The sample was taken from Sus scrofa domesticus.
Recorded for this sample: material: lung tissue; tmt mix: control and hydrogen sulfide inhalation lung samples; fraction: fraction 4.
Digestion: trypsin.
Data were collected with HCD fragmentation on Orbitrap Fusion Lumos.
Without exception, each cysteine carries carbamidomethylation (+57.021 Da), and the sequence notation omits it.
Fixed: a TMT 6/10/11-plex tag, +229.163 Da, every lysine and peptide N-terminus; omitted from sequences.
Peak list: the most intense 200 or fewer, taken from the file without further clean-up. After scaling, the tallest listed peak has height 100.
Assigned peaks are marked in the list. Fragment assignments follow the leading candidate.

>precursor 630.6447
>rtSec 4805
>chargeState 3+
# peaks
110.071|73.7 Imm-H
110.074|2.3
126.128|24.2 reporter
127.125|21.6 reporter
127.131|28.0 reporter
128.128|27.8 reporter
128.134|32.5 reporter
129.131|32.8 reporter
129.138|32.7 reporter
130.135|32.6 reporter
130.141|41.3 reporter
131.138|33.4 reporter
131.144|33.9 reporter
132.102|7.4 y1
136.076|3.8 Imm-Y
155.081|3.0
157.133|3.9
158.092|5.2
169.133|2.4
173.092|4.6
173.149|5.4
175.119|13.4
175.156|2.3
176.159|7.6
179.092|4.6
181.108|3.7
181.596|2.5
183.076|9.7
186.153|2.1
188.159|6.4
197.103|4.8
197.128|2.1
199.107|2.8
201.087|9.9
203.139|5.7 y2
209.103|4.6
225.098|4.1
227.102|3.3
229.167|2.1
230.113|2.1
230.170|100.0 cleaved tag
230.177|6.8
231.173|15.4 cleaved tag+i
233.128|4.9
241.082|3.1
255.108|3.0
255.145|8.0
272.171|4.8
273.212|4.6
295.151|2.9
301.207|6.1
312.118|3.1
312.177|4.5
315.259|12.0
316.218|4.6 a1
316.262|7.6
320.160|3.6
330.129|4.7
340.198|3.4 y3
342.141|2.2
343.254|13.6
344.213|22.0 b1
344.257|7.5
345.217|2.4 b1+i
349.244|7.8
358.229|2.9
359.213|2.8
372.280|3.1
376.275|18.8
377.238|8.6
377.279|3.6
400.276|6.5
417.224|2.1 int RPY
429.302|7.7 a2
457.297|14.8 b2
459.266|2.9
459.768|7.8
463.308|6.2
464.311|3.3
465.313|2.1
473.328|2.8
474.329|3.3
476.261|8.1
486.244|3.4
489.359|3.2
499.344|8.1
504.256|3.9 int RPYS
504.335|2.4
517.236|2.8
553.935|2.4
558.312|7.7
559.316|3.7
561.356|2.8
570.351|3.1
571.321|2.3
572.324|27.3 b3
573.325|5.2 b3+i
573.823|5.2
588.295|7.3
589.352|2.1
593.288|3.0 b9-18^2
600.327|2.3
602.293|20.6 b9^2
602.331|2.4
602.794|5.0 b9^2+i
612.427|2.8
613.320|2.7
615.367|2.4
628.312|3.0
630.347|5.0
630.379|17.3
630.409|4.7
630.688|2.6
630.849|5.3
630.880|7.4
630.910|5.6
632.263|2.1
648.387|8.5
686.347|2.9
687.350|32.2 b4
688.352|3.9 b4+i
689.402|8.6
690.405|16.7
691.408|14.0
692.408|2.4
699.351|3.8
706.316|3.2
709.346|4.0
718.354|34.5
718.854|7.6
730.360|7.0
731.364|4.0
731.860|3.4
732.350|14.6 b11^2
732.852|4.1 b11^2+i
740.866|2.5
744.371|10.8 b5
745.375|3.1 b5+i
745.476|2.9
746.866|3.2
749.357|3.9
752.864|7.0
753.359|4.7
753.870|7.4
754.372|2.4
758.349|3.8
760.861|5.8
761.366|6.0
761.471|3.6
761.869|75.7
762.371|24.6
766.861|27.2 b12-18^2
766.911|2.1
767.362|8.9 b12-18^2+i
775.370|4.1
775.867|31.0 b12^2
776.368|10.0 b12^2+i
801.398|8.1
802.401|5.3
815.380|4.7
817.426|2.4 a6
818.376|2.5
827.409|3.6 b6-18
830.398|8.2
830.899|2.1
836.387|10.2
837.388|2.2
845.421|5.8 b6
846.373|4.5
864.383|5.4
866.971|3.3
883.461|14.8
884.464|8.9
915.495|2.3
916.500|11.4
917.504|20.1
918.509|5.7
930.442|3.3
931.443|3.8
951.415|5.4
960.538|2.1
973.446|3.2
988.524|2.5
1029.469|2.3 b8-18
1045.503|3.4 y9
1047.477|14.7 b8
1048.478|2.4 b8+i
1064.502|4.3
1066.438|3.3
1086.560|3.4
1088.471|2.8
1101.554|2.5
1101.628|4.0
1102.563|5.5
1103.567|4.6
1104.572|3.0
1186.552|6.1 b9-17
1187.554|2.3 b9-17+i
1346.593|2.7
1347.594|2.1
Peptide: NIDDGTSDRPYSHAL
Conf.: confident
PTMs: only the fixed ones
Formula: C77[13C]4H125N22[15N]O29
Calculated monoisotopic mass: 1888.9118 Da
Explained intensity: 49%
Backbone bonds with an ion: 12 of 14
Precursor neutral mass: 1888.912 Da